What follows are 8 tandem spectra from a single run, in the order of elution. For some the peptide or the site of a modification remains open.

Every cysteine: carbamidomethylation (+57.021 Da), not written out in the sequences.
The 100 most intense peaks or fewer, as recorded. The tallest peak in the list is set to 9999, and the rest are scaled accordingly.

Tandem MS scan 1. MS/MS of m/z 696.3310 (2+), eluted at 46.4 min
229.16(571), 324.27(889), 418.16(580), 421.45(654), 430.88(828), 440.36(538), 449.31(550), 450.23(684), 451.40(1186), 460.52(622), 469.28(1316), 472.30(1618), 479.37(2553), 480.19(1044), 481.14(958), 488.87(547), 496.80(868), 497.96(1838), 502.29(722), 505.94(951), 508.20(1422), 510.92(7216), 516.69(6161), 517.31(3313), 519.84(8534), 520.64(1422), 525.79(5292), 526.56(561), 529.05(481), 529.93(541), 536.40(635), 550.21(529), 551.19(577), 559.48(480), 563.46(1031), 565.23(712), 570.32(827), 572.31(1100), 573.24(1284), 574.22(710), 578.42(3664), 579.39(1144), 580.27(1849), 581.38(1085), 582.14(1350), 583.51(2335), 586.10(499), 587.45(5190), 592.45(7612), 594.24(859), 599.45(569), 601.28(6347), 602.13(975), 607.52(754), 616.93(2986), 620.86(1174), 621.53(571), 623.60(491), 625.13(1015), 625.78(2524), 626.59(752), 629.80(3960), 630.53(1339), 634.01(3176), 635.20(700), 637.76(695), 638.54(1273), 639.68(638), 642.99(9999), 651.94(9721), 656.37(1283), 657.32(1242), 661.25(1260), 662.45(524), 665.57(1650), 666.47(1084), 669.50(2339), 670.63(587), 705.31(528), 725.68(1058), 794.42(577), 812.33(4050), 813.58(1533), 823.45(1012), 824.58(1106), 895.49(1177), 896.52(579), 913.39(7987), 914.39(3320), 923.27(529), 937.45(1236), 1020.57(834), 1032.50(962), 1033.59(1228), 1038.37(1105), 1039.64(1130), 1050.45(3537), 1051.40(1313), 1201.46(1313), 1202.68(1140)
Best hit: no peptide assigned

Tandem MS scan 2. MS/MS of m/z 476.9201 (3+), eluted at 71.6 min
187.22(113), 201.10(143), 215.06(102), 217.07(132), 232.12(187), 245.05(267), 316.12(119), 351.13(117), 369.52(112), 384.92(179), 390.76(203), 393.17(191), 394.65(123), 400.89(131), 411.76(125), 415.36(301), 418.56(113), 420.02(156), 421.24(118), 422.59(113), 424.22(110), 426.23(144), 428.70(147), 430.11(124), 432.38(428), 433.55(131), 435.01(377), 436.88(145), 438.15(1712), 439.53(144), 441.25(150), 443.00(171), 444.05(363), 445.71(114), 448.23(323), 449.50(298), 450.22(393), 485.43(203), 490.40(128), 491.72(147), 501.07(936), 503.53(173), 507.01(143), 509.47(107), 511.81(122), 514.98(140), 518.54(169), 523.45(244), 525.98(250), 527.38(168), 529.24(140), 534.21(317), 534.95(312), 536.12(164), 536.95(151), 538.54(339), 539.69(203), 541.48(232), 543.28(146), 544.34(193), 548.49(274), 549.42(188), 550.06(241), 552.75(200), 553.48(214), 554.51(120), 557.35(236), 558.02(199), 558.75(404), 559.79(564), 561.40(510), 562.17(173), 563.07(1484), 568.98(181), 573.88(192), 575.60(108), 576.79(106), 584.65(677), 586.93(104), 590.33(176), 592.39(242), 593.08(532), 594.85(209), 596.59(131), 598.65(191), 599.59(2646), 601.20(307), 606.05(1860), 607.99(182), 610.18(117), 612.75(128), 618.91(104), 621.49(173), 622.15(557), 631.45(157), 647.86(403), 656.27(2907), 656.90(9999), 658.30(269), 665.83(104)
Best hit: DEVREAIREVNV, probability 0.95
Mass error: +1.1 ppm
What each peak is: b2+ 245.05, b10++ 599.59, b11++ 656.27, b11+++ 438.15

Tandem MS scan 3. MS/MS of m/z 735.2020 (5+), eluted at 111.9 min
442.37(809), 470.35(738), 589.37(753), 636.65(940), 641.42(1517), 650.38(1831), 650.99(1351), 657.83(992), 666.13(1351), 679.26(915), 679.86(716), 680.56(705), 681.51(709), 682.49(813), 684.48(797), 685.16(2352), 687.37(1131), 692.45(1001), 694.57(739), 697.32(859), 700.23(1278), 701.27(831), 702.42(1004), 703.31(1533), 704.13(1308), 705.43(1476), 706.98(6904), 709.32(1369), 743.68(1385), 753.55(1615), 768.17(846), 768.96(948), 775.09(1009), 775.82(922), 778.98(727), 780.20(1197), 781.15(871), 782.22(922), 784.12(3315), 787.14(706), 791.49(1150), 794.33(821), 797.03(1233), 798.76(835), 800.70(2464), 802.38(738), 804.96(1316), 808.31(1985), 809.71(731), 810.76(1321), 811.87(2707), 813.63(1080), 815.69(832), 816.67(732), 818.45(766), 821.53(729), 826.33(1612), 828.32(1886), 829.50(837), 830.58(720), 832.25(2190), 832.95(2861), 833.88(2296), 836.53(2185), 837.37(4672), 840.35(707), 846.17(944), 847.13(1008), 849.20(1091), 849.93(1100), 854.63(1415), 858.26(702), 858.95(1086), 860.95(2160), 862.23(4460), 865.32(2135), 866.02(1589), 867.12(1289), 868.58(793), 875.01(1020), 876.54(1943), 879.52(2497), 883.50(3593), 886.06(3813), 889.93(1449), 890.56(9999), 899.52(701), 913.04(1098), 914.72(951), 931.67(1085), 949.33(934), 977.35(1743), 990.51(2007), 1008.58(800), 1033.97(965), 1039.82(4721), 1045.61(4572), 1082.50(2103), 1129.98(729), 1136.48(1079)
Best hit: DLLARYFEKYPENANKVFLSVKGGLDFKTLVP, probability 0.80
What each peak is: b7+ 879.52, b8+ 1008.58, b9+ 1136.48, b8-H2O+ or b26+++ 990.51

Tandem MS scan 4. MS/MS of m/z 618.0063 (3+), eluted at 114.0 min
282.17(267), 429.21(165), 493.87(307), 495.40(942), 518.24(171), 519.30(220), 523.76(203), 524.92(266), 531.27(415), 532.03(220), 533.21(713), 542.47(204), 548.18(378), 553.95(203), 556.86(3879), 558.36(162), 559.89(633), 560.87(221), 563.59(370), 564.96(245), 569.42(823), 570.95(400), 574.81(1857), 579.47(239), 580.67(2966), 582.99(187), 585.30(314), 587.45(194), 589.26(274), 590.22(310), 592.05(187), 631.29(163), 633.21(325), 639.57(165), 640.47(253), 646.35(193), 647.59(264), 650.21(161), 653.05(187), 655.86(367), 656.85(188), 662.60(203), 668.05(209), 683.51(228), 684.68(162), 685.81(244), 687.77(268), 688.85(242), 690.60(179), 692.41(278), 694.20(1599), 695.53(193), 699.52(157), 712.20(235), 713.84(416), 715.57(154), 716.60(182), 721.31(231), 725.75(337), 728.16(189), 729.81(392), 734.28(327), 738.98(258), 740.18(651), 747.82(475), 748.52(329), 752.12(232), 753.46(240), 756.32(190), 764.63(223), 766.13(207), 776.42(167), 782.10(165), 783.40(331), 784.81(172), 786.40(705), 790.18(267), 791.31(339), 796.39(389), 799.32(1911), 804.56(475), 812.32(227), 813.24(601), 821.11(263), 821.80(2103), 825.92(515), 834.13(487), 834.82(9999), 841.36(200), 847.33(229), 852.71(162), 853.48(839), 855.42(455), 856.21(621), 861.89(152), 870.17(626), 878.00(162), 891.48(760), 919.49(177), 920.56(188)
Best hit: no confident match

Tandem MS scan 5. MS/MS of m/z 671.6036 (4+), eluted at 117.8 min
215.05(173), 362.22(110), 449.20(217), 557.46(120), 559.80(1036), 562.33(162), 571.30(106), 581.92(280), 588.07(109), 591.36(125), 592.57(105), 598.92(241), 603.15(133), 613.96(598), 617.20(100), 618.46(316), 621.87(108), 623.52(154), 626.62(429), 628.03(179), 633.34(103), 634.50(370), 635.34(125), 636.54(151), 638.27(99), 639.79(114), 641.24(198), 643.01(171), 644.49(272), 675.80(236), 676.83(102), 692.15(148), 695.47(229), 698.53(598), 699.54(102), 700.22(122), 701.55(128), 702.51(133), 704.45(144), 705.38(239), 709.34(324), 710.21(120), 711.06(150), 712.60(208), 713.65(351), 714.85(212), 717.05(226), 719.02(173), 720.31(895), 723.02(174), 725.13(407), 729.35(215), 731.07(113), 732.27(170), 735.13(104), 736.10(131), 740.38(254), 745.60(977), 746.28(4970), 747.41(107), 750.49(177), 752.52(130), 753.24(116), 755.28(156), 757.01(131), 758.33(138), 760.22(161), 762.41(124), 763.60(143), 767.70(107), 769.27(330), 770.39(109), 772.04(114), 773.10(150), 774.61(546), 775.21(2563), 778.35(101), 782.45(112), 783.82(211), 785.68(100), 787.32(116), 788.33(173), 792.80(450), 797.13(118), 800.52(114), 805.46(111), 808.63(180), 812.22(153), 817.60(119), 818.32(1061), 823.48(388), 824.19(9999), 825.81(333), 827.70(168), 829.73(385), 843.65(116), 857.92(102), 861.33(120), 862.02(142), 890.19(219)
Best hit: DVFSPIFAKIQELTNARPYTGKMG, probability 0.90
Mass error: +0.5 ppm
What each peak is: y22+++ 824.19, b4+ 449.20, b10++ 559.80, y21+++ or y14-NH3++ 775.21

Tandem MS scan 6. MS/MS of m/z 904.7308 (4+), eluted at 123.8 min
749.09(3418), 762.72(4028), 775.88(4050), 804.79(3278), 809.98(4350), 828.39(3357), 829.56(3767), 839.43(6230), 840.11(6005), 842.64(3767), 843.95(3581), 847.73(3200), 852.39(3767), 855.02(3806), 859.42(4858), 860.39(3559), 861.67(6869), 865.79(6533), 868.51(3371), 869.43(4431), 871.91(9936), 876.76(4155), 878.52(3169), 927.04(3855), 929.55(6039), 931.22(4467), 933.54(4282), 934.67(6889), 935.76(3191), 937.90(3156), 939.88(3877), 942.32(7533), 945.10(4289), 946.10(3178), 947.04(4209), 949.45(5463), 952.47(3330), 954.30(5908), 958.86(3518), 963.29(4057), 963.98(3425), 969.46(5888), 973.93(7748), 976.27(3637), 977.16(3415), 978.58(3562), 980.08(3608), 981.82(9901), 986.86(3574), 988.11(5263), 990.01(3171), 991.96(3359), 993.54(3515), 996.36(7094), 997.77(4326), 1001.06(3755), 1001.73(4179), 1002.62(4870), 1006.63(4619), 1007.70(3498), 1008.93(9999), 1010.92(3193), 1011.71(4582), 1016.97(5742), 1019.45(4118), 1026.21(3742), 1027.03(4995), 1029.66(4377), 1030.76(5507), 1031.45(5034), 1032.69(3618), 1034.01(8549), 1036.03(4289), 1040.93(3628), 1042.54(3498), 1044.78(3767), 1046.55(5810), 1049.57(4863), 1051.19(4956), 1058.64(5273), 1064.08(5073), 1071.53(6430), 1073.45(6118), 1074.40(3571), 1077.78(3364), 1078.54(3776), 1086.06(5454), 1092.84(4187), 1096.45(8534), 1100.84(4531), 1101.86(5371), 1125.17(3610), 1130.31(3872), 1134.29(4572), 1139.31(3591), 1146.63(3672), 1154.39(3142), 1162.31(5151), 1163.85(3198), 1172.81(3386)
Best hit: unknown

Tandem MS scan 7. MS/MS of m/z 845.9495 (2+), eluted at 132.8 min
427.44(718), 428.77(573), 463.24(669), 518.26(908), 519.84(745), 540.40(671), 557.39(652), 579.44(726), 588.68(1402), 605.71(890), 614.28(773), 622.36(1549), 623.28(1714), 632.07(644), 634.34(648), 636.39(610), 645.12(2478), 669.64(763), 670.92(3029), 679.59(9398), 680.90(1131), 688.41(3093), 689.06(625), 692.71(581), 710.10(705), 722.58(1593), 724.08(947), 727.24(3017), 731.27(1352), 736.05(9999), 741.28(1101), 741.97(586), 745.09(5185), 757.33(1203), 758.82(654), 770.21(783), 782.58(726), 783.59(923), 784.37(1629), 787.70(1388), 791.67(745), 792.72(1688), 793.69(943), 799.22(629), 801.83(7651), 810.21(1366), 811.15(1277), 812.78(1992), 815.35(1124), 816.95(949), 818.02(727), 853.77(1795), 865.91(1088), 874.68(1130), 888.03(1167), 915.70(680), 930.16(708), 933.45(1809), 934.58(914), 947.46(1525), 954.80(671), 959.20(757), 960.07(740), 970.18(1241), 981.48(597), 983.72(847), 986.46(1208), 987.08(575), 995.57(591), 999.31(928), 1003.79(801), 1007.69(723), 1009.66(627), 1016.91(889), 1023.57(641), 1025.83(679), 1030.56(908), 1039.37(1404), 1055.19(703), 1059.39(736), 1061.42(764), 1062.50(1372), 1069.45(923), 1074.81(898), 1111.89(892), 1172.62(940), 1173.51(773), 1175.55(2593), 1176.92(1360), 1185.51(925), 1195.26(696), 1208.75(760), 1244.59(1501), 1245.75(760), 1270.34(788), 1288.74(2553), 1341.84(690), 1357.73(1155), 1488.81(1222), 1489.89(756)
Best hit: DFNEKEGLEILSLLA, probability 0.95
Mass error: +1.1 ppm
What each peak is: y11+ 1185.51, b5+ 634.34, b8+ 933.45, b9+ 1062.50, b10+ 1175.55, b11+ 1288.74, b12++ 688.41, b13+ 1488.81, b13++ 745.09, b14++ 801.83, b12-H2O+ 1357.73, b12-H2O++ 679.59, b13-H2O++ 736.05, b8+ M+1 934.58, b13+ M+1 1489.89

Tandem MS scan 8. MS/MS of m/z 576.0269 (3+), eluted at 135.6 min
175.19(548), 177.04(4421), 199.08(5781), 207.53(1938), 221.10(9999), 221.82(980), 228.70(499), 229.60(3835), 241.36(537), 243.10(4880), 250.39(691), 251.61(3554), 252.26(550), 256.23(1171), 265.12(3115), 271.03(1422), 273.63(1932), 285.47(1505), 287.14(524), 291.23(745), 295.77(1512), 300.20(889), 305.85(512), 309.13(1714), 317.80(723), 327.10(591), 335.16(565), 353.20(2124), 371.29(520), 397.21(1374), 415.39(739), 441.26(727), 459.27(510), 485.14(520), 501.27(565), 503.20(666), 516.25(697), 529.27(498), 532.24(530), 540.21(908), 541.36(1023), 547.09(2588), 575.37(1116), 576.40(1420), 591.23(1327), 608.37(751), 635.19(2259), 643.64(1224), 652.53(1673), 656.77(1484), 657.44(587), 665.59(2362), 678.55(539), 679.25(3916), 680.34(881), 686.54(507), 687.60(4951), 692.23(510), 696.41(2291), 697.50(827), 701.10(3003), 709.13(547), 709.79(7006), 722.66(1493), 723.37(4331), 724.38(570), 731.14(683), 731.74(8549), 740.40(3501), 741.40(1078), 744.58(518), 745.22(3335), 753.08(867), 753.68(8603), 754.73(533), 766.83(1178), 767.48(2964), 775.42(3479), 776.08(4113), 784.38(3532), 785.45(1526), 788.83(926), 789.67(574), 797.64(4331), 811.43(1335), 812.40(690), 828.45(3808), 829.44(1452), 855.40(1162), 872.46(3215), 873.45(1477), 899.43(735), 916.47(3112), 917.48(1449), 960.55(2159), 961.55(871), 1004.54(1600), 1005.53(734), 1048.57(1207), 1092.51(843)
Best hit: unassigned

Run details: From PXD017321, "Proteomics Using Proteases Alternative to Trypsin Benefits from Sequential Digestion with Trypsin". The sample comes from Schizosaccharomyces pombe OY26. Conditions of this sample: strain: oy26; material: whole cell lysate; extract: in-gel digest with AspN. The peptides result from digestion with Asp-N. Note that the data were acquired on LTQ Orbitrap Elite with CID fragmentation. Fragment m/z values are accurate only to about 0.5.